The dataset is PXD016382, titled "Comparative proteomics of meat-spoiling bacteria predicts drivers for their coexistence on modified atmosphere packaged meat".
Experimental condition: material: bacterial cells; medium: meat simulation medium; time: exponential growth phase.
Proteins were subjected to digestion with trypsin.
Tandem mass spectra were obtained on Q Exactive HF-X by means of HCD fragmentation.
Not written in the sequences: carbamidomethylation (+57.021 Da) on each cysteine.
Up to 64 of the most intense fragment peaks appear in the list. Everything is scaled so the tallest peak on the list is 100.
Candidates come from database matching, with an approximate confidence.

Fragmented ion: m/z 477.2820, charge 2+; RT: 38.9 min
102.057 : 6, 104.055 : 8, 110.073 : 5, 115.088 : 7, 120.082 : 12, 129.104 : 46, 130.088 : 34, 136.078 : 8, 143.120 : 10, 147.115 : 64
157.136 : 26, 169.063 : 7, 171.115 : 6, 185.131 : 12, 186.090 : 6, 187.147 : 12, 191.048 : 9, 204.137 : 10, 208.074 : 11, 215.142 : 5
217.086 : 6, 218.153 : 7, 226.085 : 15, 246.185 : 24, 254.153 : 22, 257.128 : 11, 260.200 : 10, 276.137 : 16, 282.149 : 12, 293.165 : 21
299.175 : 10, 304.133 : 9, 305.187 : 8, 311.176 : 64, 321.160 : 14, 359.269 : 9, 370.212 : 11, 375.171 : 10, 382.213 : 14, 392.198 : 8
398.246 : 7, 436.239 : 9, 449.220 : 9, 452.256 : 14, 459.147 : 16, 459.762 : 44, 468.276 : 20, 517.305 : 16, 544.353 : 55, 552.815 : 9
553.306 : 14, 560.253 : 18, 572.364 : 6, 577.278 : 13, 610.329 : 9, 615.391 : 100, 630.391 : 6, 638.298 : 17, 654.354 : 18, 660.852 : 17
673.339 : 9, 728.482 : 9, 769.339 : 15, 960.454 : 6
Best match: GQ[Ammonia-loss]GIAGQLVK, 0.60
Annotation:
  147.115 y1
  246.185 y2
  359.269 y3
  544.353 y5
  615.391 y6
  728.482 y7
  169.063 b2
  226.085 b3
  129.104 y1-H2O
  130.088 y1-NH3
  208.074 b3-H2O
  321.160 b4-H2O
  392.198 b5-H2O
  449.220 b6-H2O
  577.278 b7-H2O
  468.276 precursor-H2O²⁺
  257.128 internal AGQ
  282.149 internal Q[Ammonia-loss]GI
  299.175 internal GQL
  370.212 internal IAGQ
  398.246 internal GQLV